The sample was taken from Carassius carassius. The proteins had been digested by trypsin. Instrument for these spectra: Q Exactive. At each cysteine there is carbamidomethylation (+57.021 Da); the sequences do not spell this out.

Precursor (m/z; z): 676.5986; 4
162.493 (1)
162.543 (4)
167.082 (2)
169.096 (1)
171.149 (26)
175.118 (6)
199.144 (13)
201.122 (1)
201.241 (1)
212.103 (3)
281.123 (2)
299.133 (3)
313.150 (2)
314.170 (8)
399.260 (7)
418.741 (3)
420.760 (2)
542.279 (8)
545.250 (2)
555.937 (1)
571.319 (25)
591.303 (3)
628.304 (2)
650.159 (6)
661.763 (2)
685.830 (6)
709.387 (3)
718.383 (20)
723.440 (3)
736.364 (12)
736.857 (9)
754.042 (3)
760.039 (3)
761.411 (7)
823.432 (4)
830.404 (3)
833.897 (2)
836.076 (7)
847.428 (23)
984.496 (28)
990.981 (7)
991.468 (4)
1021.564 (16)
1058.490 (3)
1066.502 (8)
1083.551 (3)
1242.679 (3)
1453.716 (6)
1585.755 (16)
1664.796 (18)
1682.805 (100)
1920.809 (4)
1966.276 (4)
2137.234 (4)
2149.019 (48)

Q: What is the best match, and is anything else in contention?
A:
1. VVDIKPAPSNPNTGTEVHEFPVAER	99%

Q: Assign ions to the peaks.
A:
175.12 y1
571.32 y5
718.38 y6
847.43 y7
984.50 y8
1083.55 y9
542.28 y9(2+)
685.83 y12(2+)
736.36 y13(2+)
1585.76 y14
1682.81 y15
990.98 y18(2+)
2149.02 y20
199.14 b2
314.17 b3
723.44 b7
1021.56 b10
830.40 y7-NH3
1453.72 y13-H2O
1664.80 y15-H2O
1066.50 y20-NH3(2+)
171.15 a2
169.10 internal-PA
212.10 internal-NP
281.12 internal-PSN-H2O
299.13 internal-PSN
313.15 internal-PNT